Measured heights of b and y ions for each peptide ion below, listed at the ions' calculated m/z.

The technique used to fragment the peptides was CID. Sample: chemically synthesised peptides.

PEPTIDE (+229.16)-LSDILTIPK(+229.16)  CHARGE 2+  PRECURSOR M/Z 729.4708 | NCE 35
- 343.254 (0.060) (b1);
- 376.276 (0.090) (y1);
- 430.286 (0.030) (b2);
- 473.328 (1.000) (y2);
- 545.313 (0.540) (b3);
- 586.413 (0.100) (y3);
- 658.397 (0.230) (b4);
- 687.460 (0.170) (y4);
- 771.481 (0.240) (b5);
- 800.544 (0.190) (y5);
- 872.529 (0.210) (b6);
- 913.628 (0.300) (y6);
- 985.613 (0.190) (b7);
- 1028.655 (0.040) (y7);
- 1115.687 (0.100) (y8)

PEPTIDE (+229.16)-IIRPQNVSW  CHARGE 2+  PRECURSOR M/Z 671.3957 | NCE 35
- 205.097 (0.060) (y1);
- 292.129 (0.180) (y2);
- 343.254 (0.210) (b1);
- 355.250 (0.020) (b4++);
- 391.198 (0.010) (y3);
- 419.279 (0.060) (b5++);
- 456.338 (0.160) (b2);
- 476.301 (0.450) (b6++);
- 500.272 (0.020) (y8++);
- 525.835 (0.570) (b7++);
- 569.351 (1.000) (b8++);
- 612.439 (0.250) (b3);
- 633.299 (0.020) (y5);
- 709.492 (0.010) (b4);
- 730.352 (0.120) (y6);
- 837.551 (0.050) (b5);
- 886.453 (0.120) (y7);
- 951.594 (0.120) (b6);
- 999.537 (0.420) (y8);
- 1050.662 (0.190) (b7);
- 1137.694 (0.130) (b8)

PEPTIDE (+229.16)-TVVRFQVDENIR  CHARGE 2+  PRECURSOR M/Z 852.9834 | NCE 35
- 288.203 (0.010) (y2);
- 331.218 (0.030) (b1);
- 402.246 (0.120) (y3);
- 430.286 (0.040) (b2);
- 480.795 (0.010) (b6++);
- 529.355 (0.040) (b3);
- 530.329 (0.020) (b7++);
- 531.289 (0.750) (y4);
- 587.843 (0.140) (b8++);
- 588.810 (0.080) (y9++);
- 638.344 (0.070) (y10++);
- 646.315 (0.040) (y5);
- 652.364 (0.050) (b9++);
- 685.456 (0.050) (b4);
- 687.878 (0.020) (y11++);
- 709.385 (0.210) (b10++);
- 745.384 (0.030) (y6);
- 765.927 (0.190) (b11++);
- 832.524 (0.120) (b5);
- 873.442 (0.030) (y7);
- 960.583 (0.030) (b6);
- 1020.511 (0.110) (y8);
- 1059.651 (0.030) (b7);
- 1174.678 (1.000) (b8);
- 1176.612 (0.030) (y9);
- 1275.680 (0.020) (y10);
- 1303.721 (0.100) (b9);
- 1417.764 (0.030) (b10);
- 1530.848 (0.070) (b11)

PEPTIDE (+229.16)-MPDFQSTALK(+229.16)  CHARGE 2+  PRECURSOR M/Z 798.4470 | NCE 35
- 361.211 (0.350) (b1);
- 376.276 (0.220) (y1);
- 489.360 (0.160) (y2);
- 560.397 (0.130) (y3);
- 573.290 (0.620) (b3);
- 618.345 (0.050) (y9++);
- 661.445 (0.150) (y4);
- 720.359 (0.120) (b4);
- 748.477 (0.210) (y5);
- 848.417 (0.100) (b5);
- 876.535 (0.110) (y6);
- 935.449 (0.060) (b6);
- 1023.604 (0.750) (y7);
- 1036.497 (0.050) (b7);
- 1107.534 (0.110) (b8);
- 1138.631 (0.030) (y8);
- 1220.618 (0.160) (b9);
- 1235.683 (1.000) (y9)

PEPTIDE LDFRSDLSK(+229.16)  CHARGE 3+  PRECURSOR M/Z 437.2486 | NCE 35
- 229.118 (0.140) (b2);
- 232.158 (0.120) (y2++);
- 288.700 (0.040) (y3++);
- 367.677 (0.090) (b6++);
- 376.276 (0.310) (y1);
- 424.219 (0.250) (b7++);
- 463.308 (0.550) (y2);
- 467.780 (0.170) (y6++);
- 532.288 (0.150) (b4);
- 541.314 (1.000) (y7++);
- 576.392 (0.040) (y3);
- 598.827 (0.440) (y8++);
- 619.320 (0.030) (b5);
- 734.347 (0.160) (b6);
- 847.431 (0.070) (b7)